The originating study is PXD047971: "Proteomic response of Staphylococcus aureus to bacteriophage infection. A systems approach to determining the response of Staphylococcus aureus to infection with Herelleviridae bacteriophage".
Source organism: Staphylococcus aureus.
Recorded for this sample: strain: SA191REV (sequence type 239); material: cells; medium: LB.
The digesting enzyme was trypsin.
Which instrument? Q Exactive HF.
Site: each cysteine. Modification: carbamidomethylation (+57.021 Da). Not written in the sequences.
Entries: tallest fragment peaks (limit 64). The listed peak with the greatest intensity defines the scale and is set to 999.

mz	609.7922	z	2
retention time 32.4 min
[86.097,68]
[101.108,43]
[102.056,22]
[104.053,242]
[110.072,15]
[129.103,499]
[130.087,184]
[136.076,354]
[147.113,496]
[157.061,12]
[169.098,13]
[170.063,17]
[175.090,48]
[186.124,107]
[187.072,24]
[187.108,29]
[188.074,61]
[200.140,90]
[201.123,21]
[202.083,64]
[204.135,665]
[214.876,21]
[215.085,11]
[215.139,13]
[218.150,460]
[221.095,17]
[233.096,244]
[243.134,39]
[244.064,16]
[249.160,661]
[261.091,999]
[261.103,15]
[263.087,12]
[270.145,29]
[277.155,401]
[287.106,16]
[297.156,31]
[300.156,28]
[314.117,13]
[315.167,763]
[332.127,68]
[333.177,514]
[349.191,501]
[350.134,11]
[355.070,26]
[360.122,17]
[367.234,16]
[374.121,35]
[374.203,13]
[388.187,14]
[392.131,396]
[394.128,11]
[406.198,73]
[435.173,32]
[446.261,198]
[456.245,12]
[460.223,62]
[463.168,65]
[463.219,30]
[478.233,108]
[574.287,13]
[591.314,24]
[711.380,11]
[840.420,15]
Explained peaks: 147.113 [y1]; 202.083 [b2]; 315.167 [b3]; 463.219 [b9++]; 129.103 [y1-H2O]; 130.087 [y1-NH3]; 374.203 [y4-CH4SO]; 711.380 [y7-CH4SO]; 840.420 [y8-CH4SO]; 297.156 [b3-H2O]; 86.097 [immonium L/I]; 101.108 [immonium K]; 102.056 [immonium E]; 104.053 [immonium M]; 110.072 [immonium H]
Candidate: SNIETVHGSM[+15.9949]K, 90%
PTMs: oxidation on M10; Formula: C49H83N15O19S; Calculated monoisotopic mass: 1217.5710 Da; Mass error: -1.0 ppm; Explained intensity: 27%; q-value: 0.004; Observed mass: 1217.570 Da